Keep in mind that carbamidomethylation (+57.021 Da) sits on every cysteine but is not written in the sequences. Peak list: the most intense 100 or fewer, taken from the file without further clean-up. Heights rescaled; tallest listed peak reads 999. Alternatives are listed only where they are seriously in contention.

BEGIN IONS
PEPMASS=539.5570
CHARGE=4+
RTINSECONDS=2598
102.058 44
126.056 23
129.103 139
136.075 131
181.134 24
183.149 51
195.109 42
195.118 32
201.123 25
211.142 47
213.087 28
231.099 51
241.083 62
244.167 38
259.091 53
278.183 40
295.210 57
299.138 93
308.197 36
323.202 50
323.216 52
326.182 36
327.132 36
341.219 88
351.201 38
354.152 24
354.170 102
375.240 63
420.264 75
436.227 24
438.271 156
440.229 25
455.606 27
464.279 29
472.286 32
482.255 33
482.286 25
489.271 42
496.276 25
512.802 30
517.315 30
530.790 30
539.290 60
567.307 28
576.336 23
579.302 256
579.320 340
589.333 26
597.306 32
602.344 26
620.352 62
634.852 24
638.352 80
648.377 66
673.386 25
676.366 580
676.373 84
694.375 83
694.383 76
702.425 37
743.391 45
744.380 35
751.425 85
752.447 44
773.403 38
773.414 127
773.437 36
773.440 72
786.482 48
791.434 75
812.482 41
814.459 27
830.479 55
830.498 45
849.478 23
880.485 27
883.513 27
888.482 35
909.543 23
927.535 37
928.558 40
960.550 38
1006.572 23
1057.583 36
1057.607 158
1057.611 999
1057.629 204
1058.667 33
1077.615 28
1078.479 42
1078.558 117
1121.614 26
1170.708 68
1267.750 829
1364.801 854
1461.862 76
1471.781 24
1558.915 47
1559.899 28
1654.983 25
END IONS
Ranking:
#1 EEIKPPPPPLPPRPATPPPK	99%
Mods: none; Mass error: -9.8 ppm; Intensity explained: 62%; Backbone bonds with an ion: 12 of 19; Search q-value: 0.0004; Taxon: Pan troglodytes; Measured neutral mass: 2154.199 Da; Order not fixed by the main ion series: I3-P5, P12-P14, A15-T16, P19-K20
Peak labels: y2 244.167, y3 341.219, y4 438.271, y9 960.550, y10 1057.611, y11 1170.708, y12 1267.750, y13 1364.801, y13+++ 455.606, y14 1461.862, y15 1558.915, b2 259.091, b6 694.375, b7 791.434, b8 888.482, b14++ 773.440, y1-H2O 129.103, y17-H2O++ 883.513, b2-H2O 241.083, b3-H2O 354.170, b4-H2O 482.255, b5-H2O 579.320, b6-H2O 676.366, b7-H2O 773.414, b8-NH3++ 436.227, b11-H2O++ 589.333, b12-NH3++ 638.352, a2 231.099, internal PL-CO 183.149, internal PL 211.142, internal PPL 308.197, internal PPRPAT 620.352

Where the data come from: Species listed for the study: Pan troglodytes and Pongo pygmaeus. Digestion enzyme: trypsin. Run on Orbitrap Fusion.